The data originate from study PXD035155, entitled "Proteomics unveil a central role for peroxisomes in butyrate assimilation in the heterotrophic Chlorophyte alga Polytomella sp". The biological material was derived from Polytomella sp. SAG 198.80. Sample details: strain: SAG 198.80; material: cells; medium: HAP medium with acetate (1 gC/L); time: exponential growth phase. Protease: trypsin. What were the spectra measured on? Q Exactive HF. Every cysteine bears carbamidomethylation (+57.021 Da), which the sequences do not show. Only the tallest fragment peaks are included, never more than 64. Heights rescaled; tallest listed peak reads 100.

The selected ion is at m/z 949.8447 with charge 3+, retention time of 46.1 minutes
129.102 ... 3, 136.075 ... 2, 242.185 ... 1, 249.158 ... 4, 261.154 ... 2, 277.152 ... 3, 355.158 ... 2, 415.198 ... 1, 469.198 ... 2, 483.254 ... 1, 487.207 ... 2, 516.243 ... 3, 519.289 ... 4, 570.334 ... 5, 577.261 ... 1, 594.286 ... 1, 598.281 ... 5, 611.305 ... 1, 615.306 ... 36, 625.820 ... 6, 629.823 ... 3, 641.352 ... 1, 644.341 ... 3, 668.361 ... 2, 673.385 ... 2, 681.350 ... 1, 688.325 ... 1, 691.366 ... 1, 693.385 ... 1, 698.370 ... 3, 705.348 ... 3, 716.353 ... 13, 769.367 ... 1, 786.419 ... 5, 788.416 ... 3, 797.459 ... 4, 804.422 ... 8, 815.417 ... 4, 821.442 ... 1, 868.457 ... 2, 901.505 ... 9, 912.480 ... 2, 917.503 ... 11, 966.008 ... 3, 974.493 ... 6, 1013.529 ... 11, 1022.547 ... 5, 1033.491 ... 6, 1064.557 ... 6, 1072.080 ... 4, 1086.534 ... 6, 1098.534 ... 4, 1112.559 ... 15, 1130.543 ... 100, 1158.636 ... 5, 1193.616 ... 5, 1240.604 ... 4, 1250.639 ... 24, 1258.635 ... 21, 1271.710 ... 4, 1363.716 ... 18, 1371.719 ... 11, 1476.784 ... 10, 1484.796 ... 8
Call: YLADNKVLFEGILLKPSMVTPGAENK
Confidence: firm, 99%
Chemical formula: C130H211N31O38S
Calculated mass: 2846.5252 Da
Backbone bonds with an ion: 17 of 25
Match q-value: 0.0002
From protein: Fructose-bisphosphate aldolase (PPAR00522_LOCUS4779, A0A7S0USX9)
Observed mass: 2846.512 Da
Fragment ions:
129.102 ... 3 (y1-H2O), 136.075 ... 2 (immonium Y), 242.185 ... 1 (internal LK), 249.158 ... 4 (a2), 261.154 ... 2 (y2), 277.152 ... 3 (b2), 355.158 ... 2 (internal PGAE), 415.198 ... 1 (internal PSMV), 469.198 ... 2 (internal PGAEN), 483.254 ... 1 (n/a), 487.207 ... 2 (n/a), 516.243 ... 3 (internal PSMVT), 519.289 ... 4 (n/a), 570.334 ... 5 (n/a), 577.261 ... 1 (b5), 594.286 ... 1 (n/a), 598.281 ... 5 (y6-NH3), 611.305 ... 1 (n/a), 615.306 ... 36 (y6), 625.820 ... 6 (b11(2+)), 629.823 ... 3 (y12(2+)), 641.352 ... 1 (n/a), 644.341 ... 3 (n/a), 668.361 ... 2 (n/a), 673.385 ... 2 (n/a), 681.350 ... 1 (n/a), 688.325 ... 1 (b6-NH3), 691.366 ... 1 (n/a), 693.385 ... 1 (n/a), 698.370 ... 3 (n/a), 705.348 ... 3 (b6), 716.353 ... 13 (y7), 769.367 ... 1 (n/a), 786.419 ... 5 (b7-H2O), 788.416 ... 3 (n/a), 797.459 ... 4 (n/a), 804.422 ... 8 (b7), 815.417 ... 4 (y8), 821.442 ... 1 (n/a), 868.457 ... 2 (n/a), 901.505 ... 9 (n/a), 912.480 ... 2 (n/a), 917.503 ... 11 (b8), 966.008 ... 3 (y18(2+)), 974.493 ... 6 (n/a), 1013.529 ... 11 (n/a), 1022.547 ... 5 (y19(2+)), 1033.491 ... 6 (y10), 1064.557 ... 6 (b9), 1072.080 ... 4 (y20(2+)), 1086.534 ... 6 (n/a), 1098.534 ... 4 (n/a), 1112.559 ... 15 (n/a), 1130.543 ... 100 (y11), 1158.636 ... 5 (n/a), 1193.616 ... 5 (b10), 1240.604 ... 4 (n/a), 1250.639 ... 24 (b11), 1258.635 ... 21 (y12), 1271.710 ... 4 (n/a), 1363.716 ... 18 (b12), 1371.719 ... 11 (y13), 1476.784 ... 10 (b13), 1484.796 ... 8 (y14)